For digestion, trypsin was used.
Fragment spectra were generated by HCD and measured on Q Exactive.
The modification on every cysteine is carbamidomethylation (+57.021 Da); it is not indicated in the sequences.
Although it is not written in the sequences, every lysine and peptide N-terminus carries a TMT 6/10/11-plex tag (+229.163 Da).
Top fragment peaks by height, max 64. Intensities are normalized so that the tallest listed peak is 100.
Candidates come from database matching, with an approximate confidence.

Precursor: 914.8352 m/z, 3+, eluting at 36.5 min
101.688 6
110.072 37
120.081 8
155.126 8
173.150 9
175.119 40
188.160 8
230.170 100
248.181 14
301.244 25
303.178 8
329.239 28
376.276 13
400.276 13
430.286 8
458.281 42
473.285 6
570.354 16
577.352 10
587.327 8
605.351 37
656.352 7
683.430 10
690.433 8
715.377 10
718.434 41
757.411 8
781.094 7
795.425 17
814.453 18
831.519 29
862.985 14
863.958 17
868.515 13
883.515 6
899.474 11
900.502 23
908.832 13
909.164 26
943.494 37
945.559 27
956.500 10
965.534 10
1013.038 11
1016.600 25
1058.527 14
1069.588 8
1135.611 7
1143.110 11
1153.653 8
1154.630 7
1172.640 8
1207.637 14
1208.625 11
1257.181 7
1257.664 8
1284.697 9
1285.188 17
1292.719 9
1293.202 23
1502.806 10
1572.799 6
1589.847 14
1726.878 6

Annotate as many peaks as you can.
cleaved tag 230.17; b2 458.28; b4 718.43; y1 175.12; H immonium 110.07; y8 943.49; b3 605.35; b5 831.52; b1 329.24; b6 945.56; p-NH3³⁺ 909.16; b7 1016.60; a1 301.24; b12²⁺ 900.50; y7 814.45; b19²⁺ isotope 1285.19; y13²⁺ 863.96; y12²⁺ 795.43; y9 1058.53; y19²⁺ 1207.64; y12 1589.85; p-H2O³⁺ 908.83; y14²⁺ 899.47; y16²⁺ 1013.04; y18²⁺ 1143.11; a3 577.35; y11 1502.81; y15²⁺ 956.50; b19²⁺ 1284.70; b8 1153.65; y5 587.33; a2 430.29; y17²⁺ 1069.59; y2 303.18; F immonium 120.08; b16²⁺ 1135.61; y4 473.29

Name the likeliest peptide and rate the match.
- VEFLLNAHSSKDEVQNAVQR (prob. 0.99)

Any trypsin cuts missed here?
Missed after K11; count 1.

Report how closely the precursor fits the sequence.
Theoretical m/z = 914.8362, thus error = -1.0 ppm.

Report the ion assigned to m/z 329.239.
The identity of the m/z 329.239 peak is b1: the first residue (V), charge 1+.

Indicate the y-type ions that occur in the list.
y1, y2, y4, y5, y7, y8, y9, y11, y12, y13, y14, y15, y16, y17, y18 and y19.